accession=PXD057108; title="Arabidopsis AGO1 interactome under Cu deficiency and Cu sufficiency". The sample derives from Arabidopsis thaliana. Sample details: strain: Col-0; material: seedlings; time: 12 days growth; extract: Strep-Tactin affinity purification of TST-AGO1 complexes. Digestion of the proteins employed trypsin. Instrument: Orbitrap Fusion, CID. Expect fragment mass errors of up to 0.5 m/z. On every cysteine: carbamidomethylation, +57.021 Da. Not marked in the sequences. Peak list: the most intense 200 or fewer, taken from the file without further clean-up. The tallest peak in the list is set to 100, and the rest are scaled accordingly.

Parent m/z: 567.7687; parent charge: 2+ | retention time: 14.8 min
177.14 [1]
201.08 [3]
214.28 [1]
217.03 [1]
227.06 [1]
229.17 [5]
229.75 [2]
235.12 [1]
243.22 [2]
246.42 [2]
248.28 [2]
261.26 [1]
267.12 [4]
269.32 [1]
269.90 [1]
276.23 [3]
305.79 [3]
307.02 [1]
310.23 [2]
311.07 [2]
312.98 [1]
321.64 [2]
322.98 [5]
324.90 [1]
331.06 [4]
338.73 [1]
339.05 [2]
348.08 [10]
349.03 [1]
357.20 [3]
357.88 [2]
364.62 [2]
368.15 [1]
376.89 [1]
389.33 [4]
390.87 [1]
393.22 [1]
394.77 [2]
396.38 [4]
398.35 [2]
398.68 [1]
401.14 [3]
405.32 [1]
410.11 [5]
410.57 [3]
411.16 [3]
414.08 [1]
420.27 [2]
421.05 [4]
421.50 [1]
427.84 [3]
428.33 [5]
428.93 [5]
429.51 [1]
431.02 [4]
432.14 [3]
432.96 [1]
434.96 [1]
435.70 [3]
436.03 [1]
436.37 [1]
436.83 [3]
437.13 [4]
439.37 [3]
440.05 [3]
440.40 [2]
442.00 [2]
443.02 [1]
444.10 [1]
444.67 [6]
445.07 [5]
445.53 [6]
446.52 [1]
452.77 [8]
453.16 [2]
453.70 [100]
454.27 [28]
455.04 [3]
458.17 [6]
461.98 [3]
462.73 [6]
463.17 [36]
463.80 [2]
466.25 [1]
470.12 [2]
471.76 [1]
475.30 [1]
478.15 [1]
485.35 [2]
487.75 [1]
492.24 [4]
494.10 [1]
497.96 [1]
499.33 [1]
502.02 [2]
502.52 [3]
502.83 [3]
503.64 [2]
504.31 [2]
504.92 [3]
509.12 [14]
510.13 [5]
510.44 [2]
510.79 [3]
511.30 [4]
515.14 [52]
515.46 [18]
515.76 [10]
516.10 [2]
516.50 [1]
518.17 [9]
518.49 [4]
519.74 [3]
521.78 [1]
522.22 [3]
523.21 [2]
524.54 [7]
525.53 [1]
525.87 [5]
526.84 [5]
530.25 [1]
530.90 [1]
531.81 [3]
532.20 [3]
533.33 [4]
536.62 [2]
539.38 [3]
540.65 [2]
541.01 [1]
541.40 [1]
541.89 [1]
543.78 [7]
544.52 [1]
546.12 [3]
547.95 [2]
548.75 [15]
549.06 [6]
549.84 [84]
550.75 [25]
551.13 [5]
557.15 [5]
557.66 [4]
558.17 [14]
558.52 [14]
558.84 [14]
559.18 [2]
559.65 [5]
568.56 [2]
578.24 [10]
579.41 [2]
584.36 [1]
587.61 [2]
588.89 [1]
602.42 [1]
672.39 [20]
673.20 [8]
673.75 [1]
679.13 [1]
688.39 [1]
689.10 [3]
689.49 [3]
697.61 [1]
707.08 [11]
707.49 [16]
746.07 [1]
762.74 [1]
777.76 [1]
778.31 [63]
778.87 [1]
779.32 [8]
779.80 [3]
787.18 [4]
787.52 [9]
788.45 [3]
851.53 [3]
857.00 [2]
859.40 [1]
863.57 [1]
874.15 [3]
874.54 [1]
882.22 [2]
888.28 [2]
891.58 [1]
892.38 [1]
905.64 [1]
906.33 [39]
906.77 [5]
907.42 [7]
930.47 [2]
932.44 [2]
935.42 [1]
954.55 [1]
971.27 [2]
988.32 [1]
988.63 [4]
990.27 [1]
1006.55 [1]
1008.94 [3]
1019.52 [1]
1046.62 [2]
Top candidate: VEKAEDDSNK 99%
PTMs: none; Precursor mass error: +2.5 ppm; Bond coverage: 7 of 9; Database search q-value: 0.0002; Measured neutral mass: 1133.523 Da
What each peak is:
| m/z | ion |
|---|---|
| 201.08 | a2 |
| 229.17 | b2 |
| 348.08 | y3 |
| 357.20 | b3 |
| 428.33 | b4 |
| 453.70 | y8++ |
| 463.17 | y4 |
| 518.17 | y9++ |
| 558.52 | p-H2O++ |
| 578.24 | y5 |
| 579.41 | y5 iso1 |
| 672.39 | b6 |
| 673.20 | b6 iso1 |
| 707.49 | y6 |
| 778.31 | y7 |
| 787.52 | b7 |
| 788.45 | b7 iso1 |
| 906.33 | y8 |